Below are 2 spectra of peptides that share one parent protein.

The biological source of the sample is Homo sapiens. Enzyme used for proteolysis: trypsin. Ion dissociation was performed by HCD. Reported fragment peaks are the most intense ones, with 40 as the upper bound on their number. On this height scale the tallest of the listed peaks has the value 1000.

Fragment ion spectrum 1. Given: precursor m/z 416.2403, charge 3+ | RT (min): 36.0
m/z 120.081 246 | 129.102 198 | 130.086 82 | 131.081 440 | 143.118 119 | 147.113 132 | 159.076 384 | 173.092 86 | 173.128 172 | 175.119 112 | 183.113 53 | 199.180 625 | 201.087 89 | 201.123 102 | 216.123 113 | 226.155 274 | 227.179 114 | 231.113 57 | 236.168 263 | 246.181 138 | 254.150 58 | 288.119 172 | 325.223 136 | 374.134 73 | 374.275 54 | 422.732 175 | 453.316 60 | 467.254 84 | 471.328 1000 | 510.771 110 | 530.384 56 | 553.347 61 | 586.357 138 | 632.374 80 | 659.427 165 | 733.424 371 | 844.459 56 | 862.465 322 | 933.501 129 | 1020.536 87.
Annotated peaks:
120.08  immonium F
129.10  y1-H2O+
130.09  y1-NH3+
131.08  SA-CO internal
147.11  y1+
159.08  SA internal
173.09  AE-CO internal
173.13  LS-CO internal
183.11  LS-H2O internal
199.18  a2+
201.09  AE internal
201.12  LS internal
226.16  PK internal
236.17  y4++
246.18  y2+
288.12  SAE internal
325.22  PKV internal
374.28  y3+
422.73  y7-H2O++
453.32  y4-H2O+
467.25  y8++
471.33  y4+
510.77  y9++
586.36  y5+
733.42  y6+
844.46  y7-H2O+
862.47  y7+
933.50  y8+
1020.54  y9+
Rank 1: ILSAEFDPKVK
Chance of being right: 0.99

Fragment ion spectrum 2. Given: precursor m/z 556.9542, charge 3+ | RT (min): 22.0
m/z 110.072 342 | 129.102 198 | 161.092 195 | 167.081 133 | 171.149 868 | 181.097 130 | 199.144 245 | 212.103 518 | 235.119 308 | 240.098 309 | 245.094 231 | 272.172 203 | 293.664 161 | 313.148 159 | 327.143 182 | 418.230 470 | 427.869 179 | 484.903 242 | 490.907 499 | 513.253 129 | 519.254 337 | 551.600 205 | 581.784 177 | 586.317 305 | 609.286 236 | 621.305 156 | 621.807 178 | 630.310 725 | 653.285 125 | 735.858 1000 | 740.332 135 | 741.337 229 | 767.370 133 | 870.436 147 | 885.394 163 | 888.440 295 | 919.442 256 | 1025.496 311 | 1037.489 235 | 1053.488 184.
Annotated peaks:
110.07  immonium H
129.10  y1-H2O+
161.09  y3++
171.15  a2+
199.14  b2+
212.10  PN internal
235.12  PH internal
293.66  y6++
313.15  GSAP internal
418.23  y4+
490.91  y15+++
513.25  y11++
581.78  y12++
586.32  y6+
621.31  y13-H2O++
621.81  y13-H2O++ isotope
630.31  y13++
735.86  y15++
870.44  y10-H2O+
888.44  y10+
1025.50  y11+
Rank 1: VVPNPHHSGSAPAPSSK
Chance of being right: 0.99

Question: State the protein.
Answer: H2.0-like homeobox protein (HLX, Q14774).

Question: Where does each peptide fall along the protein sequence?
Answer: VVPNPHHSGSAPAPSSK (156-172), ILSAEFDPKVK (181-191).

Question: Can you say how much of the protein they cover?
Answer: The covered part amounts to 28 of 488 residues (6%).